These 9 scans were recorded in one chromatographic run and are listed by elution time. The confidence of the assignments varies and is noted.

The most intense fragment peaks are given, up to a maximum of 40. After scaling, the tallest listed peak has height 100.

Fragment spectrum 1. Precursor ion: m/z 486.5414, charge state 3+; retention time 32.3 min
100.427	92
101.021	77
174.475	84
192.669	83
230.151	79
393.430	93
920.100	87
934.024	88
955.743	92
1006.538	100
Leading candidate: no peptide assigned

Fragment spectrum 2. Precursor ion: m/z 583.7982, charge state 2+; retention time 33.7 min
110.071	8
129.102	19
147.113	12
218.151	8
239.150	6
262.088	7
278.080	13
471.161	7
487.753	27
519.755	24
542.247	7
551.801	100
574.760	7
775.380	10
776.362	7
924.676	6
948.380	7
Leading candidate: no confident match

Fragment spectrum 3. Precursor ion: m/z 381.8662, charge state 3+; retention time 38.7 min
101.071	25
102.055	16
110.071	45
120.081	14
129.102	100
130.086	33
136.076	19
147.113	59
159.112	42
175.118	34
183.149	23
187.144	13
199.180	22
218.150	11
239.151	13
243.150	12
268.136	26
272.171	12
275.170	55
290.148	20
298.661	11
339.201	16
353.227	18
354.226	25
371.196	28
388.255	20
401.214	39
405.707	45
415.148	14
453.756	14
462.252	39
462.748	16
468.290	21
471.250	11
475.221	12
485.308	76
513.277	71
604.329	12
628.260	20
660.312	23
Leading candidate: no reliable match
Several fragments fit a peptide of similar m/z: VREQM[Oxidation]PIGAK [z=3] - y1 at 147.113 | y2 at 218.150 | y3 at 275.170 | y4 at 388.255 | y5 at 485.308 | b4 at 513.277 | b5 at 660.312

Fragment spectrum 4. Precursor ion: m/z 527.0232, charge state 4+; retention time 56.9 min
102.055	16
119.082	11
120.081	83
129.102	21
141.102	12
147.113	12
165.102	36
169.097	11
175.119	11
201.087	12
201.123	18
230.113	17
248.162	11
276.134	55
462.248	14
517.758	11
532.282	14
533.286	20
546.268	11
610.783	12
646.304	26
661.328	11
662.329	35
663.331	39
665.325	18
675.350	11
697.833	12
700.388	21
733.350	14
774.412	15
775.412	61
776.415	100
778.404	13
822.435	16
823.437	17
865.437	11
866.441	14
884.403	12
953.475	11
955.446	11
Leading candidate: no peptide assigned

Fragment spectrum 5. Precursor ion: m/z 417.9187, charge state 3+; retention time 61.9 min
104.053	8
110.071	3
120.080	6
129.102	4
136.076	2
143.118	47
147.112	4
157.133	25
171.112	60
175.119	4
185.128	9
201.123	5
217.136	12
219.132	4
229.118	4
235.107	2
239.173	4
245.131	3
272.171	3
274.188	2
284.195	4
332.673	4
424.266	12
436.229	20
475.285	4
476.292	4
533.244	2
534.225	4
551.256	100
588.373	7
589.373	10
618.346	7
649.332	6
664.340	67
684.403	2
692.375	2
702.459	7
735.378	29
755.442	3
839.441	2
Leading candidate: no reliable match

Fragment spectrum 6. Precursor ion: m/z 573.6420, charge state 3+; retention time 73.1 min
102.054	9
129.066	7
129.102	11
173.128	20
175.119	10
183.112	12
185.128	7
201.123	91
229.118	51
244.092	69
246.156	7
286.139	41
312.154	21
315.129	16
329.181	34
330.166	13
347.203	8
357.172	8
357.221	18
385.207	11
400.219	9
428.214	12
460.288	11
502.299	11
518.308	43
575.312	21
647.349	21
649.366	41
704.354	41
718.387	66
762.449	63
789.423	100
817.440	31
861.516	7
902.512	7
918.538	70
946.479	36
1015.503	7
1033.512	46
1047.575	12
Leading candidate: not identified
Several fragments fit a peptide of similar m/z: ISELEDLTAR [z=2] - y1 at 175.119 | b2 at 201.123 | y2 at 246.156 | b3 at 330.166 | y3 at 347.203 | y4 at 460.288 | y5 at 575.312 | y6 at 704.354 | y7 at 817.440 | y8 at 946.479 | y9 at 1033.512

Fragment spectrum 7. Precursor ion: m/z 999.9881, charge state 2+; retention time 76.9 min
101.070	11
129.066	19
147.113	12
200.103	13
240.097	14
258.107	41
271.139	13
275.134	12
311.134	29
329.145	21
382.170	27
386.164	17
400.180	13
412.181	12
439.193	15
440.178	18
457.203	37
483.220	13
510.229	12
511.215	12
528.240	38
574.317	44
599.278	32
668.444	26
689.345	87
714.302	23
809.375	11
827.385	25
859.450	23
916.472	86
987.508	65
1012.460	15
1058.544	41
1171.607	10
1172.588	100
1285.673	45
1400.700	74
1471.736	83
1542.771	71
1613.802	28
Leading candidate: unknown

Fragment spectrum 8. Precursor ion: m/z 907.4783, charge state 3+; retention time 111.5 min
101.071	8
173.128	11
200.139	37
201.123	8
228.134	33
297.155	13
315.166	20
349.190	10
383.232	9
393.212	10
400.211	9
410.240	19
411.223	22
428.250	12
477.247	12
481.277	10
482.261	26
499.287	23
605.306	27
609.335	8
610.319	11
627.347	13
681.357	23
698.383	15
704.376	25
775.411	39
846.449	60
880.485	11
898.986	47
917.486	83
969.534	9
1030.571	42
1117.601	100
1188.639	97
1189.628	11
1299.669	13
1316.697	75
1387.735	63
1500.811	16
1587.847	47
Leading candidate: unassigned
Several fragments fit a peptide of similar m/z: QVSLAQASLAAAVQQMAK [z=2] - b2 at 228.134 | b3 at 315.166 | y3 at 349.190 | b4 at 428.250 | y4 at 477.247 | b5 at 499.287 | y5 at 605.306 | b6 at 627.347 | b7 at 698.383 | y6 at 704.376 | y7 at 775.411 | y8 at 846.449 | y9 at 917.486 | b10 at 969.534 | y10 at 1030.571 | y11 at 1117.601 | y12 at 1188.639 | y13 at 1316.697 | y14 at 1387.735 | y15 at 1500.811 | y16 at 1587.847

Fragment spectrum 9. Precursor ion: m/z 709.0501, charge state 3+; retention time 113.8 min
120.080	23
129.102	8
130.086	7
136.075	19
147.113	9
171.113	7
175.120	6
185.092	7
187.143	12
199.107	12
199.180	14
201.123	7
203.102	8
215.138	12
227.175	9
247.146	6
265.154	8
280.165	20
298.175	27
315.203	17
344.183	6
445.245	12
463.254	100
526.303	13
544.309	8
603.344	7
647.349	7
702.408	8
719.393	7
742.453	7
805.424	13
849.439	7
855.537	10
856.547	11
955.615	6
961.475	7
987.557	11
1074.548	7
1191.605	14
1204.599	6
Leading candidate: TTIISPGAVSTELLEHISEK
Chance of being right: 0.60
Other candidates: none close
Identified fragments: b3-H2O at 298.175 | y15^2+ at 805.424 | y1 at 147.113 | b2 at 203.102 | y1-H2O at 129.102 | y13-H2O^2+ at 719.393 | y1-NH3 at 130.086 | b2-H2O at 185.092

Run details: Digestion was done with trypsin. The mass spectrometer used was Orbitrap Exploris 480, with HCD as the fragmentation method.